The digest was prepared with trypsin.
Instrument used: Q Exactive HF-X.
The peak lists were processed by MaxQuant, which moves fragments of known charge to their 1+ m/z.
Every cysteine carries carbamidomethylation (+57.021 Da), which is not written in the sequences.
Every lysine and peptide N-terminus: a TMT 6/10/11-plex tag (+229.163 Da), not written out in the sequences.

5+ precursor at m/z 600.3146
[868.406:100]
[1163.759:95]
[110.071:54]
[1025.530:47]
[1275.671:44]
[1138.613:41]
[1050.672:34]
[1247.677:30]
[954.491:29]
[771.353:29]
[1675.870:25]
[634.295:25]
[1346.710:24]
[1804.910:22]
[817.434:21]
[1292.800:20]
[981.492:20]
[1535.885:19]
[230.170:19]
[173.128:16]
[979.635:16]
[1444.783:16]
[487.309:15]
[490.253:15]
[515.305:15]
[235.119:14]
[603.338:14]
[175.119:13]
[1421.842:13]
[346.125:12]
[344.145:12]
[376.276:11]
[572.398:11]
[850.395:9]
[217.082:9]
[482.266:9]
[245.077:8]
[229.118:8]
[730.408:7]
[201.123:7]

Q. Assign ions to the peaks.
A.
868.406,y(7)
110.071,immonium H
1025.530,b(7)
1275.671,b(9)
1138.613,b(8)
1247.677,a(9)
954.491,b(6)
771.353,y(6)
1675.870,b(13)
634.295,y(5)
1346.710,b(10)
1804.910,b(14)
817.434,b(5)
981.492,y(8)
230.170,intact tag
490.253,b(2)
235.119,int. PH
603.338,b(3)
175.119,y(1)
346.125,int. TDE
344.145,int. DEV
850.395,y(7)-H2O
217.082,int. TD
245.077,int. DE
229.118,int. EV
201.123,int. EV-CO

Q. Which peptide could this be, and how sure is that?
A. MEIVDHALHALTDEVIIPHSGWER, probability 0.99